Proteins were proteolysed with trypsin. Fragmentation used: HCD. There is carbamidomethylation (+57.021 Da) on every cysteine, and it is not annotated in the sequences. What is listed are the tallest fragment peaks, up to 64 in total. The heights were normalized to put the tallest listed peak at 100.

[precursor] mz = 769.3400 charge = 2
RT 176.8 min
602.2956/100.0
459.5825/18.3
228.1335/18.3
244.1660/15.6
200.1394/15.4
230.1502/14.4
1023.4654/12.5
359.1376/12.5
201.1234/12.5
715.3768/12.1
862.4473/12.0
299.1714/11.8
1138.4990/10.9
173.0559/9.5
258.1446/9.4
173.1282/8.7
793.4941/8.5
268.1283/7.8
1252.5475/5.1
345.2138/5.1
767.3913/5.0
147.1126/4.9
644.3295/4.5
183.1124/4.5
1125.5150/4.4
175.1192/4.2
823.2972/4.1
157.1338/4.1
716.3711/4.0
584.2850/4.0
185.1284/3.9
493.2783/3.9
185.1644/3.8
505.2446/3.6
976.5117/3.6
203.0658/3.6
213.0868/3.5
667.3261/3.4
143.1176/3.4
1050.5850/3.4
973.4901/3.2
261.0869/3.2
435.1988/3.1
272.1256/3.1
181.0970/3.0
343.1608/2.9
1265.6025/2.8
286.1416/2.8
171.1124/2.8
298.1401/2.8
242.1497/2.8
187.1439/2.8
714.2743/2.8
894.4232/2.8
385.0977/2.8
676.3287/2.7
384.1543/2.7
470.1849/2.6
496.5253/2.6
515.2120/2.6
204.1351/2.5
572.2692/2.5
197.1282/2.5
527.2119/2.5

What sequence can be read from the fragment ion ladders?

The uncharged mass of the precursor at m/z 769.3400 (2+) is 1536.665 Da.

Beginning at water plus a proton (19.018), read the y ions from the C-terminus:
y1 147.1126: +128.0948 = K
y2 244.1660: +97.0534 = P
y3 345.2138: +101.0478 = T
y4 505.2446: +160.0308 = C(+57.02)
y5 602.2956: +97.0510 = P
y6 715.3768: +113.0812 = L/I
y7 862.4473: +147.0705 = F
y? 1252.5475: +390.1002 = an unassigned stretch
How far from the last y ion to MH+? 285.13 = perhaps E + R (order unknown)

b series (read from the N-terminus; start 1.007, a proton):
b2 173.0559: +172.0486 = perhaps D + G (order unknown)
b3 286.1416: +113.0857 = L/I
b? 823.2972: +537.1556 = an unassigned stretch

From these steps alone: (172.0486 Da)L(390.1002 Da)FLPCTPK. L = Leu or Ile.

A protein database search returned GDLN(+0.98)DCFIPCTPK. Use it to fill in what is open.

172.0486: GD, 172.048 by calculation
390.1002: N(+0.98)DC(+57.02), 390.085 by calculation
Calculated mass 1536.659 Da; observed 1536.665 Da.

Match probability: 98%
Annotated peaks:
- y1, 147.11
- b2, 173.06
- y2, 244.17
- a3, 258.14
- b3-H2O, 268.13
- b3, 286.14
- y3, 345.21
- internal PCT, 359.14
- y4, 505.24
- y5-H2O, 584.29
- y5, 602.30
- y6, 715.38
- b7, 823.30
- y7, 862.45
- y10, 1252.55